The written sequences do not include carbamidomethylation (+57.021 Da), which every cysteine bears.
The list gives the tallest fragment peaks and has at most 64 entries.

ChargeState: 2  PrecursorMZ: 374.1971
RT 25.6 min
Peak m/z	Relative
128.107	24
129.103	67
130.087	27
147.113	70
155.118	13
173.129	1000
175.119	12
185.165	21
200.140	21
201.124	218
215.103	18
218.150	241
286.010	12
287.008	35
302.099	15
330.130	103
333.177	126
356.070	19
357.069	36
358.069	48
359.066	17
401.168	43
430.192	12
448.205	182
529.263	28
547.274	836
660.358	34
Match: SLVDDAK
Est. probability: 99%
Other possibilities: n/a
Modifications: none | Molecular formula: C31H54N8O13 | Precursor error: -1.9 ppm | Bond coverage: 6 of 6
Ion assignments:
129.103,y1-H2O
130.087,y1-NH3
147.113,y1
173.129,a2
200.140,y2-H2O
201.124,b2
215.103,VD internal
218.150,y2
302.099,DDA internal
330.130,VDD internal
333.177,y3
401.168,VDDA internal
430.192,y4-H2O
448.205,y4
529.263,y5-H2O
547.274,y5
660.358,y6

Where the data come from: Source species: Homo sapiens. Digestion enzyme: trypsin. Acquired with HCD fragmentation.